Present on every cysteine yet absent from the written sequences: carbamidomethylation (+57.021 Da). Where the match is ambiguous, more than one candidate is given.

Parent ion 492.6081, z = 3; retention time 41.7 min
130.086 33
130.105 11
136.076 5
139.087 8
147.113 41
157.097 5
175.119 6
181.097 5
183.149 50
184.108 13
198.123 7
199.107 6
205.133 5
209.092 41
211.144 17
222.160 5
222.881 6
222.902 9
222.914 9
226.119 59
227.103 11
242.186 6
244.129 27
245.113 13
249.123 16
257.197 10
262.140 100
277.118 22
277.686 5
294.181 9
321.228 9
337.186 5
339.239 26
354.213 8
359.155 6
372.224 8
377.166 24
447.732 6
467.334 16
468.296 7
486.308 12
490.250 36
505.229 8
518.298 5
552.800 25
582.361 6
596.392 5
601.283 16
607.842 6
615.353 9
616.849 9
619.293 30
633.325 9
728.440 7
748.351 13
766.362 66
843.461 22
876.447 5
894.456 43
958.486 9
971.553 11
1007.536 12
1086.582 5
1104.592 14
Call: DKKPIKFELDDK [0.99]
Modifications: none; Formula: C67H110N16O21; Theoretical neutral mass: 1474.8031 Da; Bonds covered: 10 of 11; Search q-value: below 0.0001; Protein's organism: Cajanus cajan; Neutral mass: 1474.802 Da
What each peak is: y1-NH3 (130.086), y1 (147.113), internal PI-CO (183.149), internal PI (211.144), b2-H2O (226.119), b2-NH3 (227.103), internal IK (242.186), b2 (244.129), y2-NH3 (245.113), internal FE-CO (249.123), internal KK (257.197), y2 (262.140), internal FE (277.118), internal KPI (339.239), b3-H2O (354.213), y3-H2O (359.155), b3 (372.224), y3 (377.166), y7^2+ (447.732), internal KKPI (467.334), internal PIKF (486.308), y4 (490.250), internal FELD (505.229), internal IKFE (518.298), y9^2+ (552.800), b5 (582.361), y5-H2O (601.283), b10^2+ (607.842), internal PIKFE (615.353), y10^2+ (616.849), y5 (619.293), y6-H2O (748.351), y6 (766.362), y7-H2O (876.447), y7 (894.456), y8 (1007.536), y9-H2O (1086.582), y9 (1104.592)

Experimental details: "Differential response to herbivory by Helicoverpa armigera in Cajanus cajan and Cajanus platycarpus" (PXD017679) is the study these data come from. Sample source (organism): Cajanus cajan. Sample conditions: material: leaf. The proteins had been digested by trypsin. Tandem mass spectra were obtained on Q Exactive HF.